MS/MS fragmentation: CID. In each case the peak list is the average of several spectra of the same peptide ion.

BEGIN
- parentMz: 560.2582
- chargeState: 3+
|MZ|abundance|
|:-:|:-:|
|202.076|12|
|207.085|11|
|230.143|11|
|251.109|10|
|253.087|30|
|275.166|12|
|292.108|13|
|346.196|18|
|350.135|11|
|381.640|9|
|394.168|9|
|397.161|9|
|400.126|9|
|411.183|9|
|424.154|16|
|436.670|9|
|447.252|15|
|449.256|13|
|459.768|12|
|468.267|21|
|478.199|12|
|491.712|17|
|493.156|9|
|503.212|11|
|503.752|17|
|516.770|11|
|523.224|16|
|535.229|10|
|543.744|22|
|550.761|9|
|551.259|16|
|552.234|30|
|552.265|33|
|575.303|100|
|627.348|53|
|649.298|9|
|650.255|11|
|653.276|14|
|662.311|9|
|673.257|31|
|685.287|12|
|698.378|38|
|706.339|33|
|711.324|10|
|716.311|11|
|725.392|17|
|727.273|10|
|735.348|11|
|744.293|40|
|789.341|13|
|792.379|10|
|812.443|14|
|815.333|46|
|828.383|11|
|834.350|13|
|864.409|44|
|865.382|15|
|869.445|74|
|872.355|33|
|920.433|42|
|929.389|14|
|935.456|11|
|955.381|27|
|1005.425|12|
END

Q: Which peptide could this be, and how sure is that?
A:
  NSYHGNAAGTMGATAQK, 99%

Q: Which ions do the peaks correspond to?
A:
575.303,y6
815.333,b8
864.409,y9
744.293,b7
552.265,y12-NH3(2+)
872.355,b9
706.339,y7
673.257,b6
955.381,b10-H2O
346.196,y3
503.752,y11(2+)
447.252,y4
275.166,y2
478.199,b10-H2O(2+)
202.076,b2
935.456,y10
727.273,b7-NH3
649.298,y14-NH3(2+)
436.670,b9(2+)

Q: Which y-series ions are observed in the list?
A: y2, y3, y4, y6, y7, y9, y10 and y11.

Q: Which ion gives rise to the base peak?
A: The identity of the m/z 575.303 peak is y6: the last 6 residues (GATAQK), charge 1+.